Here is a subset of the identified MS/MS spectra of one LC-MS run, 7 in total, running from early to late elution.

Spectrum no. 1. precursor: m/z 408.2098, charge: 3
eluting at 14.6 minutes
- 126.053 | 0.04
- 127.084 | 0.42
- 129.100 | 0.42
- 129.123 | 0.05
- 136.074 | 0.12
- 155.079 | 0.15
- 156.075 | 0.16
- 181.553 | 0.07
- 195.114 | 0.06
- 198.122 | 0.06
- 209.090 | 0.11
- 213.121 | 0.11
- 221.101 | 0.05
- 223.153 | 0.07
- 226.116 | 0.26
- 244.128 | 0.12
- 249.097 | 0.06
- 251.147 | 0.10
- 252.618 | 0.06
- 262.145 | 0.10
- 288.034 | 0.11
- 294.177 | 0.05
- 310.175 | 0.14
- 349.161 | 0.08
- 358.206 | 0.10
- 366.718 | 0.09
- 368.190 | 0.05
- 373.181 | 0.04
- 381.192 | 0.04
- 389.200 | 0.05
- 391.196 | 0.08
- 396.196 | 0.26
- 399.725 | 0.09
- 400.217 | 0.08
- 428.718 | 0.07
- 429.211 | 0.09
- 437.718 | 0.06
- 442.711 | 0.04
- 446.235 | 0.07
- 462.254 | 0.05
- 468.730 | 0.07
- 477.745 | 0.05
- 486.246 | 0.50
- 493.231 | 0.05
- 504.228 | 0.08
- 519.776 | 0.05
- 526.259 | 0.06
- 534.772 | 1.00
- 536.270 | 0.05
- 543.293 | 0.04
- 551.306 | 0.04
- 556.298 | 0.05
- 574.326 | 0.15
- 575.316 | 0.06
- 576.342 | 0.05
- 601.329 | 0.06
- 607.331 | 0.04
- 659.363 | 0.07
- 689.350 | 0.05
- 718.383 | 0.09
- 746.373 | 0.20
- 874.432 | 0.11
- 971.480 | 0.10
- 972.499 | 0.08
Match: GPPPQGDKSRSP (prob. 99%)
Elemental formula: C51H83N17O18
Observed mass: 1221.608 Da
Annotated peaks:
- 126.053 | 0.04 <?>
- 127.084 | 0.42 <a2>
- 129.100 | 0.42 <?>
- 129.123 | 0.05 <?>
- 136.074 | 0.12 <?>
- 155.079 | 0.15 <b2>
- 156.075 | 0.16 <?>
- 181.553 | 0.07 <?>
- 195.114 | 0.06 <?>
- 198.122 | 0.06 <int. PQ-CO>
- 209.090 | 0.11 <?>
- 213.121 | 0.11 <?>
- 221.101 | 0.05 <?>
- 223.153 | 0.07 <?>
- 226.116 | 0.26 <int. PQ>
- 244.128 | 0.12 <int. DK>
- 249.097 | 0.06 <?>
- 251.147 | 0.10 <?>
- 252.618 | 0.06 <?>
- 262.145 | 0.10 <?>
- 288.034 | 0.11 <?>
- 294.177 | 0.05 <?>
- 310.175 | 0.14 <?>
- 349.161 | 0.08 <?>
- 358.206 | 0.10 <?>
- 366.718 | 0.09 <?>
- 368.190 | 0.05 <?>
- 373.181 | 0.04 <?>
- 381.192 | 0.04 <?>
- 389.200 | 0.05 <b8²⁺>
- 391.196 | 0.08 <?>
- 396.196 | 0.26 <?>
- 399.725 | 0.09 <?>
- 400.217 | 0.08 <?>
- 428.718 | 0.07 <y8-H2O²⁺>
- 429.211 | 0.09 <y4-NH3>
- 437.718 | 0.06 <y8²⁺>
- 442.711 | 0.04 <?>
- 446.235 | 0.07 <y4>
- 462.254 | 0.05 <?>
- 468.730 | 0.07 <?>
- 477.745 | 0.05 <?>
- 486.246 | 0.50 <y9²⁺>
- 493.231 | 0.05 <?>
- 504.228 | 0.08 <?>
- 519.776 | 0.05 <?>
- 526.259 | 0.06 <y10-NH3²⁺>
- 534.772 | 1.00 <y10²⁺>
- 536.270 | 0.05 <?>
- 543.293 | 0.04 <?>
- 551.306 | 0.04 <?>
- 556.298 | 0.05 <?>
- 574.326 | 0.15 <y5>
- 575.316 | 0.06 <?>
- 576.342 | 0.05 <?>
- 601.329 | 0.06 <?>
- 607.331 | 0.04 <?>
- 659.363 | 0.07 <?>
- 689.350 | 0.05 <y6>
- 718.383 | 0.09 <?>
- 746.373 | 0.20 <y7>
- 874.432 | 0.11 <y8>
- 971.480 | 0.10 <y9>
- 972.499 | 0.08 <?>

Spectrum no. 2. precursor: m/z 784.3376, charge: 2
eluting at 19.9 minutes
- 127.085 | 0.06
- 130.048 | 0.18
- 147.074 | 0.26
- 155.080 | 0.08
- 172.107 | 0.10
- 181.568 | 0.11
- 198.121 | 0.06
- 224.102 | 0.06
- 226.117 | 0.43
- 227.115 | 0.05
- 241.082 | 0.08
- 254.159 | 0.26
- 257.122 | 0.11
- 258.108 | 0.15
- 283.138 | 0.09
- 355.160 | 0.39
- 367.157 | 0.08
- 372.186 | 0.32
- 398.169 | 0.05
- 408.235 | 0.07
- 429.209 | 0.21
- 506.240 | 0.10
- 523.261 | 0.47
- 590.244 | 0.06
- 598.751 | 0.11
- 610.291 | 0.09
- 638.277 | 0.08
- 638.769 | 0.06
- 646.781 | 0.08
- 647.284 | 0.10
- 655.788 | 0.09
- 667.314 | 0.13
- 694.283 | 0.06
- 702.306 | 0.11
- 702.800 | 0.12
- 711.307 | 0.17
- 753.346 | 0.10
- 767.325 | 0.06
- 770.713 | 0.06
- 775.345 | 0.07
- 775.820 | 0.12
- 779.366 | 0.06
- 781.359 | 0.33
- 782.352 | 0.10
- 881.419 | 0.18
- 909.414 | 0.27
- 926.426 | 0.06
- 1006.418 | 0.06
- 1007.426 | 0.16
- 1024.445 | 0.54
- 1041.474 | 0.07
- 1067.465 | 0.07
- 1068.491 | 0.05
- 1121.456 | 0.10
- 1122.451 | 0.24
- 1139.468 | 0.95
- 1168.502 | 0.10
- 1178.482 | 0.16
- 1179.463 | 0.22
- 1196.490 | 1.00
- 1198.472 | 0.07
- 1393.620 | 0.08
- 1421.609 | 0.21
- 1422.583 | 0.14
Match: RPPGDSGNQDDGPQQ (prob. 99%)
Elemental formula: C61H94N22O27
From protein: Proline-rich protein 4 (PRR4, Q16378)
Position in protein: 57-71
Organism: Homo sapiens
Observed mass: 1566.661 Da
Annotated peaks:
- 127.085 | 0.06 <int. PG-CO>
- 130.048 | 0.18 <y1-NH3>
- 147.074 | 0.26 <y1>
- 155.080 | 0.08 <int. PG>
- 172.107 | 0.10 <?>
- 181.568 | 0.11 <?>
- 198.121 | 0.06 <?>
- 224.102 | 0.06 <?>
- 226.117 | 0.43 <int. PQ>
- 227.115 | 0.05 <?>
- 241.082 | 0.08 <?>
- 254.159 | 0.26 <b2>
- 257.122 | 0.11 <y2-H2O>
- 258.108 | 0.15 <y2-NH3>
- 283.138 | 0.09 <int. GPQ>
- 355.160 | 0.39 <y3-NH3>
- 367.157 | 0.08 <?>
- 372.186 | 0.32 <y3>
- 398.169 | 0.05 <int. DGPQ>
- 408.235 | 0.07 <b4>
- 429.209 | 0.21 <y4>
- 506.240 | 0.10 <b5-NH3>
- 523.261 | 0.47 <b5>
- 590.244 | 0.06 <b12-NH3²⁺>
- 598.751 | 0.11 <b12²⁺>
- 610.291 | 0.09 <b6>
- 638.277 | 0.08 <b13-H2O²⁺>
- 638.769 | 0.06 <b13-NH3²⁺>
- 646.781 | 0.08 <?>
- 647.284 | 0.10 <b13²⁺>
- 655.788 | 0.09 <?>
- 667.314 | 0.13 <b7>
- 694.283 | 0.06 <?>
- 702.306 | 0.11 <b14-H2O²⁺>
- 702.800 | 0.12 <b14-NH3²⁺>
- 711.307 | 0.17 <b14²⁺>
- 753.346 | 0.10 <?>
- 767.325 | 0.06 <?>
- 770.713 | 0.06 <?>
- 775.345 | 0.07 <prec-H2O²⁺>
- 775.820 | 0.12 <prec-NH3²⁺>
- 779.366 | 0.06 <?>
- 781.359 | 0.33 <b8>
- 782.352 | 0.10 <?>
- 881.419 | 0.18 <a9>
- 909.414 | 0.27 <b9>
- 926.426 | 0.06 <?>
- 1006.418 | 0.06 <b10-H2O>
- 1007.426 | 0.16 <b10-NH3>
- 1024.445 | 0.54 <b10>
- 1041.474 | 0.07 <?>
- 1067.465 | 0.07 <?>
- 1068.491 | 0.05 <?>
- 1121.456 | 0.10 <b11-H2O>
- 1122.451 | 0.24 <b11-NH3>
- 1139.468 | 0.95 <b11>
- 1168.502 | 0.10 <a12>
- 1178.482 | 0.16 <b12-H2O>
- 1179.463 | 0.22 <b12-NH3>
- 1196.490 | 1.00 <b12>
- 1198.472 | 0.07 <?>
- 1393.620 | 0.08 <?>
- 1421.609 | 0.21 <b14>
- 1422.583 | 0.14 <?>

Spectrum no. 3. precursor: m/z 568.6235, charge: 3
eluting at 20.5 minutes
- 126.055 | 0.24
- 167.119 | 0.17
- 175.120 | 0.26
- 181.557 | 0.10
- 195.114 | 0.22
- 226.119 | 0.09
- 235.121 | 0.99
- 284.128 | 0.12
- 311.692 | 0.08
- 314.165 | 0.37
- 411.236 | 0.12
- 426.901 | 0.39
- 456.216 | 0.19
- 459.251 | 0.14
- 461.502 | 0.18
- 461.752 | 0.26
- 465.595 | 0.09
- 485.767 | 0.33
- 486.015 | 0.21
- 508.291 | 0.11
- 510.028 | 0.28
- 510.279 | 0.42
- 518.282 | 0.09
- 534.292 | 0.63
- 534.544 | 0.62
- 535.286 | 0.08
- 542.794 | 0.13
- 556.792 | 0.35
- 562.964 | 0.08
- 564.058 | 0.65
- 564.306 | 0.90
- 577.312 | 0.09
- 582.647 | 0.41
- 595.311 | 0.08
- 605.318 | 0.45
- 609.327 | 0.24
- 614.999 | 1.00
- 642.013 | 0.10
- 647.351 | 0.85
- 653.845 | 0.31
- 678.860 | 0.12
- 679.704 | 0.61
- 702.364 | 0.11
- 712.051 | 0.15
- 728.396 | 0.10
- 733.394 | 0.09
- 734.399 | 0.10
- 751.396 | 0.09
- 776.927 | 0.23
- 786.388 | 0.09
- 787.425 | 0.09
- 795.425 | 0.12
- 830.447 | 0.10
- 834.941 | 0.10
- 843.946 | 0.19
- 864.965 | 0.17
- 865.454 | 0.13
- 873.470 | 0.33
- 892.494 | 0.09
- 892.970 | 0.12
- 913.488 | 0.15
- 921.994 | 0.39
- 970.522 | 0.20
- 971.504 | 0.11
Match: KPQGPPQQGGHPPPPQG (prob. 90%)
Elemental formula: C75H114N24O22
From protein: Salivary acidic proline-rich phosphoprotein 1/2 (PRH1, P02810)
Position in protein: 90-106
Organism: Homo sapiens
Observed mass: 1702.849 Da
Annotated peaks:
- 126.055 | 0.24 <?>
- 167.119 | 0.17 <?>
- 175.120 | 0.26 <?>
- 181.557 | 0.10 <?>
- 195.114 | 0.22 <?>
- 226.119 | 0.09 <?>
- 235.121 | 0.99 <?>
- 284.128 | 0.12 <y3-NH3>
- 311.692 | 0.08 <?>
- 314.165 | 0.37 <?>
- 411.236 | 0.12 <b4>
- 426.901 | 0.39 <?>
- 456.216 | 0.19 <?>
- 459.251 | 0.14 <?>
- 461.502 | 0.18 <?>
- 461.752 | 0.26 <?>
- 465.595 | 0.09 <?>
- 485.767 | 0.33 <?>
- 486.015 | 0.21 <?>
- 508.291 | 0.11 <b5>
- 510.028 | 0.28 <?>
- 510.279 | 0.42 <?>
- 518.282 | 0.09 <?>
- 534.292 | 0.63 <?>
- 534.544 | 0.62 <?>
- 535.286 | 0.08 <?>
- 542.794 | 0.13 <?>
- 556.792 | 0.35 <b11²⁺>
- 562.964 | 0.08 <?>
- 564.058 | 0.65 <?>
- 564.306 | 0.90 <?>
- 577.312 | 0.09 <?>
- 582.647 | 0.41 <?>
- 595.311 | 0.08 <?>
- 605.318 | 0.45 <b12²⁺>
- 609.327 | 0.24 <?>
- 614.999 | 1.00 <?>
- 642.013 | 0.10 <?>
- 647.351 | 0.85 <?>
- 653.845 | 0.31 <b13²⁺>
- 678.860 | 0.12 <?>
- 679.704 | 0.61 <?>
- 702.364 | 0.11 <b14²⁺>
- 712.051 | 0.15 <?>
- 728.396 | 0.10 <?>
- 733.394 | 0.09 <b7>
- 734.399 | 0.10 <?>
- 751.396 | 0.09 <?>
- 776.927 | 0.23 <?>
- 786.388 | 0.09 <y8>
- 787.425 | 0.09 <?>
- 795.425 | 0.12 <?>
- 830.447 | 0.10 <?>
- 834.941 | 0.10 <?>
- 843.946 | 0.19 <?>
- 864.965 | 0.17 <?>
- 865.454 | 0.13 <?>
- 873.470 | 0.33 <?>
- 892.494 | 0.09 <?>
- 892.970 | 0.12 <?>
- 913.488 | 0.15 <?>
- 921.994 | 0.39 <?>
- 970.522 | 0.20 <?>
- 971.504 | 0.11 <?>

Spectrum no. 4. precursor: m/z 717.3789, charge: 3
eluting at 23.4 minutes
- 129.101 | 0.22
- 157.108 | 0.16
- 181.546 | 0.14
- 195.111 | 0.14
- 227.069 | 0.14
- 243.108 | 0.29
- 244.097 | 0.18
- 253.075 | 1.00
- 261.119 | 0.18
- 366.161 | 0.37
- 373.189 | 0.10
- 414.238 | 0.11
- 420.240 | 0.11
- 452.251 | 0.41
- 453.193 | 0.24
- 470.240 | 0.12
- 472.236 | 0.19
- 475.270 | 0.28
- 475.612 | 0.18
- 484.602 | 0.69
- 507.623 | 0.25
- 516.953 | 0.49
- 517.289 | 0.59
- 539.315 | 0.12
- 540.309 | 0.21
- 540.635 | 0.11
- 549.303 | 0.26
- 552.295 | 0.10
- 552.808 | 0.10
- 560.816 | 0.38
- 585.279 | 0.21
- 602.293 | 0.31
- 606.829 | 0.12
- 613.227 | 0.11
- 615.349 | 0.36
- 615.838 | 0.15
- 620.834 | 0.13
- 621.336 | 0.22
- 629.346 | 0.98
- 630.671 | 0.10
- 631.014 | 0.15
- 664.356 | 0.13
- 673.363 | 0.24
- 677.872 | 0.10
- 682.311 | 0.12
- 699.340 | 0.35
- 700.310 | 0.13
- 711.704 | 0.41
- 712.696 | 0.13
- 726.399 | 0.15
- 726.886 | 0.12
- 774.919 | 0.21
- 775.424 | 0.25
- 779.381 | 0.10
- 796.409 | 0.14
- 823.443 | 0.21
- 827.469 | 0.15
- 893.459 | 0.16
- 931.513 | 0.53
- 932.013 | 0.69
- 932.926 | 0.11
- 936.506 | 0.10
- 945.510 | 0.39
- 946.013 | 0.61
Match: RPPKPGGHHRHPPPPPFQN (prob. 90%)
Elemental formula: C98H144N34O22
From protein: Proline-rich protein 4 (PRR4, Q16378)
Position in protein: 72-90
Organism: Homo sapiens
Observed mass: 2149.115 Da
Annotated peaks:
- 129.101 | 0.22 <?>
- 157.108 | 0.16 <?>
- 181.546 | 0.14 <?>
- 195.111 | 0.14 <?>
- 227.069 | 0.14 <?>
- 243.108 | 0.29 <y2-H2O>
- 244.097 | 0.18 <y2-NH3>
- 253.075 | 1.00 <?>
- 261.119 | 0.18 <y2>
- 366.161 | 0.37 <?>
- 373.189 | 0.10 <int. PFQ>
- 414.238 | 0.11 <b8²⁺>
- 420.240 | 0.11 <?>
- 452.251 | 0.41 <?>
- 453.193 | 0.24 <?>
- 470.240 | 0.12 <int. PPFQ>
- 472.236 | 0.19 <?>
- 475.270 | 0.28 <?>
- 475.612 | 0.18 <?>
- 484.602 | 0.69 <?>
- 507.623 | 0.25 <?>
- 516.953 | 0.49 <?>
- 517.289 | 0.59 <?>
- 539.315 | 0.12 <?>
- 540.309 | 0.21 <?>
- 540.635 | 0.11 <?>
- 549.303 | 0.26 <?>
- 552.295 | 0.10 <b10-NH3²⁺>
- 552.808 | 0.10 <?>
- 560.816 | 0.38 <b10²⁺>
- 585.279 | 0.21 <?>
- 602.293 | 0.31 <y5>
- 606.829 | 0.12 <?>
- 613.227 | 0.11 <?>
- 615.349 | 0.36 <?>
- 615.838 | 0.15 <?>
- 620.834 | 0.13 <b11-NH3²⁺>
- 621.336 | 0.22 <?>
- 629.346 | 0.98 <b11²⁺>
- 630.671 | 0.10 <?>
- 631.014 | 0.15 <?>
- 664.356 | 0.13 <?>
- 673.363 | 0.24 <?>
- 677.872 | 0.10 <b12²⁺>
- 682.311 | 0.12 <y6-NH3>
- 699.340 | 0.35 <y6>
- 700.310 | 0.13 <?>
- 711.704 | 0.41 <prec-NH3³⁺>
- 712.696 | 0.13 <?>
- 726.399 | 0.15 <b13²⁺>
- 726.886 | 0.12 <?>
- 774.919 | 0.21 <b14²⁺>
- 775.424 | 0.25 <b14²⁺ M+1>
- 779.381 | 0.10 <y7-NH3>
- 796.409 | 0.14 <y7>
- 823.443 | 0.21 <b15²⁺>
- 827.469 | 0.15 <b8>
- 893.459 | 0.16 <y8>
- 931.513 | 0.53 <?>
- 932.013 | 0.69 <?>
- 932.926 | 0.11 <?>
- 936.506 | 0.10 <b17-H2O²⁺>
- 945.510 | 0.39 <b17²⁺>
- 946.013 | 0.61 <b17²⁺ M+1>

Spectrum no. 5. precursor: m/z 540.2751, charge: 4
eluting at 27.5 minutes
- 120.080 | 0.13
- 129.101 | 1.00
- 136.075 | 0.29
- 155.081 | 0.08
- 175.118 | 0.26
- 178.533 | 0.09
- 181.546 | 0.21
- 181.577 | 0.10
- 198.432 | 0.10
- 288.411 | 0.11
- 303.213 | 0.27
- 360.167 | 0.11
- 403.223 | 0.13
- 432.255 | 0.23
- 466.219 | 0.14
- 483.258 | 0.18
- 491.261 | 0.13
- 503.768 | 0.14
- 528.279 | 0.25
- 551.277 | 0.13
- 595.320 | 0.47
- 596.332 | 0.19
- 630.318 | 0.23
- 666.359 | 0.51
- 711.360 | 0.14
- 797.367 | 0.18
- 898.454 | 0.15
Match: AAKMEVKKC(+57.02)VDTMAYEKR (prob. 90%)
Elemental formula: C91H156N26O28S3
From protein: Secretoglobin family 1D member 1 (SCGB1D1, O95968)
Position in protein: 57-74
Organism: Homo sapiens
Observed mass: 2157.071 Da
Annotated peaks:
- 120.080 | 0.13 <?>
- 129.101 | 1.00 <?>
- 136.075 | 0.29 <Imm-Y>
- 155.081 | 0.08 <?>
- 175.118 | 0.26 <y1>
- 178.533 | 0.09 <?>
- 181.546 | 0.21 <?>
- 181.577 | 0.10 <?>
- 198.432 | 0.10 <?>
- 288.411 | 0.11 <?>
- 303.213 | 0.27 <y2>
- 360.167 | 0.11 <?>
- 403.223 | 0.13 <?>
- 432.255 | 0.23 <y3>
- 466.219 | 0.14 <?>
- 483.258 | 0.18 <?>
- 491.261 | 0.13 <?>
- 503.768 | 0.14 <?>
- 528.279 | 0.25 <?>
- 551.277 | 0.13 <?>
- 595.320 | 0.47 <y4>
- 596.332 | 0.19 <?>
- 630.318 | 0.23 <b6>
- 666.359 | 0.51 <y5>
- 711.360 | 0.14 <?>
- 797.367 | 0.18 <?>
- 898.454 | 0.15 <y7>

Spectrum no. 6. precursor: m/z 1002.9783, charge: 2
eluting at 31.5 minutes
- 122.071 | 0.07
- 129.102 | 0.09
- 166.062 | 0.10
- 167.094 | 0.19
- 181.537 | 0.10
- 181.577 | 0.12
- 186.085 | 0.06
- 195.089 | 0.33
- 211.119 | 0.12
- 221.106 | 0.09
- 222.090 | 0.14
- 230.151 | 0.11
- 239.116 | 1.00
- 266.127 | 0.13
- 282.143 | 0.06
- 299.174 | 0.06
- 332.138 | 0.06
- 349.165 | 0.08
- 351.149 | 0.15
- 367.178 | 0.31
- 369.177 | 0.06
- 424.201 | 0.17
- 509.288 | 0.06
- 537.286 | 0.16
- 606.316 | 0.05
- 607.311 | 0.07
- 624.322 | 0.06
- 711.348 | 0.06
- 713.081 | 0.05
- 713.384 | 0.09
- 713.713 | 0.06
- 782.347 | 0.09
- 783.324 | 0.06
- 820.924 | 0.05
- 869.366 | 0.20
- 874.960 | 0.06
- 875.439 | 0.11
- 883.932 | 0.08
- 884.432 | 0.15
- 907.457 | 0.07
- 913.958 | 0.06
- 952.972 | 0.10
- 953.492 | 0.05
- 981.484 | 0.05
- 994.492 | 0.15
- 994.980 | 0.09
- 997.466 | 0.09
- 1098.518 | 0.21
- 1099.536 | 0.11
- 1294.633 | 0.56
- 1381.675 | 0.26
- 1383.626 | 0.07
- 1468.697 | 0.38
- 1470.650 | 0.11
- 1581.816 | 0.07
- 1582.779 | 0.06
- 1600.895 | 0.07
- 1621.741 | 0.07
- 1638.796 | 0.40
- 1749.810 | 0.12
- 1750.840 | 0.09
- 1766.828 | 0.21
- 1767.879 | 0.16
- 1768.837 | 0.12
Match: THQGLSSPVTKSFNRGEC(+57.02) (prob. 99%)
Elemental formula: C83H133N27O29S
Observed mass: 2003.942 Da
Annotated peaks:
- 122.071 | 0.07 <?>
- 129.102 | 0.09 <?>
- 166.062 | 0.10 <?>
- 167.094 | 0.19 <?>
- 181.537 | 0.10 <?>
- 181.577 | 0.12 <?>
- 186.085 | 0.06 <?>
- 195.089 | 0.33 <?>
- 211.119 | 0.12 <a2>
- 221.106 | 0.09 <b2-H2O>
- 222.090 | 0.14 <?>
- 230.151 | 0.11 <int. TK>
- 239.116 | 1.00 <b2>
- 266.127 | 0.13 <int. HQ>
- 282.143 | 0.06 <?>
- 299.174 | 0.06 <int. QGL>
- 332.138 | 0.06 <?>
- 349.165 | 0.08 <b3-H2O>
- 351.149 | 0.15 <?>
- 367.178 | 0.31 <b3>
- 369.177 | 0.06 <?>
- 424.201 | 0.17 <b4>
- 509.288 | 0.06 <a5>
- 537.286 | 0.16 <b5>
- 606.316 | 0.05 <b6-H2O>
- 607.311 | 0.07 <?>
- 624.322 | 0.06 <b6>
- 711.348 | 0.06 <b7>
- 713.081 | 0.05 <?>
- 713.384 | 0.09 <?>
- 713.713 | 0.06 <?>
- 782.347 | 0.09 <y6>
- 783.324 | 0.06 <?>
- 820.924 | 0.05 <b15²⁺>
- 869.366 | 0.20 <y7>
- 874.960 | 0.06 <?>
- 875.439 | 0.11 <y16-NH3²⁺>
- 883.932 | 0.08 <y16²⁺>
- 884.432 | 0.15 <y16²⁺ M+1>
- 907.457 | 0.07 <b9>
- 913.958 | 0.06 <b17²⁺>
- 952.972 | 0.10 <?>
- 953.492 | 0.05 <?>
- 981.484 | 0.05 <?>
- 994.492 | 0.15 <prec-NH3²⁺>
- 994.980 | 0.09 <?>
- 997.466 | 0.09 <y8>
- 1098.518 | 0.21 <y9>
- 1099.536 | 0.11 <?>
- 1294.633 | 0.56 <y11>
- 1381.675 | 0.26 <y12>
- 1383.626 | 0.07 <?>
- 1468.697 | 0.38 <y13>
- 1470.650 | 0.11 <?>
- 1581.816 | 0.07 <?>
- 1582.779 | 0.06 <?>
- 1600.895 | 0.07 <?>
- 1621.741 | 0.07 <y15-NH3>
- 1638.796 | 0.40 <y15>
- 1749.810 | 0.12 <y16-NH3>
- 1750.840 | 0.09 <?>
- 1766.828 | 0.21 <y16>
- 1767.879 | 0.16 <?>
- 1768.837 | 0.12 <?>

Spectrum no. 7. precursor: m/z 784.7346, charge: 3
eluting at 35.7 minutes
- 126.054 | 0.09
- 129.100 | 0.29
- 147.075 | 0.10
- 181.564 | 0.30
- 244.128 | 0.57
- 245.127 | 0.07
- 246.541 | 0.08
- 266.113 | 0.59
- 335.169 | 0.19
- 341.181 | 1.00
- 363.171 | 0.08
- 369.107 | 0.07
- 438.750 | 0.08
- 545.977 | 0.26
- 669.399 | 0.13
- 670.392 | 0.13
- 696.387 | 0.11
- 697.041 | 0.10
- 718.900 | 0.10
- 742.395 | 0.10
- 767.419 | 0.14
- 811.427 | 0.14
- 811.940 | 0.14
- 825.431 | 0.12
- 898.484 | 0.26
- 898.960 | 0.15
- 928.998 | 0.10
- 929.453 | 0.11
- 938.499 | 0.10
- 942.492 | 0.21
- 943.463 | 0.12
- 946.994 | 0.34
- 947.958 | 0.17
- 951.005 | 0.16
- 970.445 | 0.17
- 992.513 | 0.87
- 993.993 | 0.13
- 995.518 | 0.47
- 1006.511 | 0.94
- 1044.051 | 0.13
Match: (-17.03)-QGPPPPPQGGRPPRPAQGQQPPQ (prob. 90%)
Elemental formula: C103H158N34O30
From protein: Basic salivary proline-rich protein 4 (PRB4, P10163)
Position in protein: 288-310
Organism: Homo sapiens
Observed mass: 2351.182 Da
Annotated peaks:
- 126.054 | 0.09 <?>
- 129.100 | 0.29 <?>
- 147.075 | 0.10 <y1>
- 181.564 | 0.30 <?>
- 244.128 | 0.57 <y2>
- 245.127 | 0.07 <?>
- 246.541 | 0.08 <?>
- 266.113 | 0.59 <b3>
- 335.169 | 0.19 <a4>
- 341.181 | 1.00 <y3>
- 363.171 | 0.08 <b4>
- 369.107 | 0.07 <?>
- 438.750 | 0.08 <?>
- 545.977 | 0.26 <?>
- 669.399 | 0.13 <?>
- 670.392 | 0.13 <?>
- 696.387 | 0.11 <?>
- 697.041 | 0.10 <?>
- 718.900 | 0.10 <?>
- 742.395 | 0.10 <?>
- 767.419 | 0.14 <?>
- 811.427 | 0.14 <?>
- 811.940 | 0.14 <?>
- 825.431 | 0.12 <?>
- 898.484 | 0.26 <y17²⁺>
- 898.960 | 0.15 <?>
- 928.998 | 0.10 <?>
- 929.453 | 0.11 <?>
- 938.499 | 0.10 <y18-NH3²⁺>
- 942.492 | 0.21 <b19²⁺>
- 943.463 | 0.12 <?>
- 946.994 | 0.34 <y18²⁺>
- 947.958 | 0.17 <?>
- 951.005 | 0.16 <?>
- 970.445 | 0.17 <?>
- 992.513 | 0.87 <?>
- 993.993 | 0.13 <?>
- 995.518 | 0.47 <y19²⁺>
- 1006.511 | 0.94 <b20²⁺>
- 1044.051 | 0.13 <y20²⁺>

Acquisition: This sample is of Homo sapiens origin. Conditions of this sample: material: tear fluid; extract: endogenous peptides (10 kDa filtrate). A protease was not used on the sample before the peptides were measured. Tandem mass spectra were obtained on Orbitrap Eclipse by means of HCD fragmentation.